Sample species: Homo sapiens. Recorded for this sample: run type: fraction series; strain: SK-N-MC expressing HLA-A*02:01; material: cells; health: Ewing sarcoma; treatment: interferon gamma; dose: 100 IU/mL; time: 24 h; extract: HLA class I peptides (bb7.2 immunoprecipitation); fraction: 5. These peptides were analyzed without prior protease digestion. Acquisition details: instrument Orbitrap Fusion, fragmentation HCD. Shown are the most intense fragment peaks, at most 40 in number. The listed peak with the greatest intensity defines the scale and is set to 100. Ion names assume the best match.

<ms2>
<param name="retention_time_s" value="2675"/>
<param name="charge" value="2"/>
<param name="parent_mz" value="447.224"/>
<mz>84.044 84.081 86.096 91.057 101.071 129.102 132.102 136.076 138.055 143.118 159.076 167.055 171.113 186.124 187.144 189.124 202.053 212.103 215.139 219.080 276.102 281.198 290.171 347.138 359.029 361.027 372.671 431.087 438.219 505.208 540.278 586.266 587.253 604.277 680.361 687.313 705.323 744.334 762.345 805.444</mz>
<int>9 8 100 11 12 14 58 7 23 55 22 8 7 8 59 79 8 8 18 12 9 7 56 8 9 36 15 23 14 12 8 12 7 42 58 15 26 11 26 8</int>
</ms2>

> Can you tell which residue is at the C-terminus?
L/I = leucine or isoleucine.

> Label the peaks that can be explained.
{"y1": 132.102, "y2": 189.124, "y3": 290.171, "b2": 219.080, "b3": 347.138, "b5": 505.208, "b6": 604.277, "b7": 705.323, "b8": 762.345, "y2-H2O": 171.113, "b6-CH4SO": 540.278, "b6-H2O": 586.266, "b6-NH3": 587.253, "b7-H2O": 687.313, "b8-H2O": 744.334, "parent-H2O^2+": 438.219, "internal TG": 159.076, "internal M[Oxidation]Q": 276.102, "imm(Q-NH3)": 84.044, "imm(L/I)": 86.096, "imm(Q)": 101.071}

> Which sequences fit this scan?
1) AM[Oxidation]QTGVTGI 99%

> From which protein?
tRNA-dihydrouridine(47) synthase [NAD(P)(+)]-like (DUS3L, Q96G46), residues 509 to 517.

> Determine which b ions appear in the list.
b2, b3, b5, b6, b7 and b8.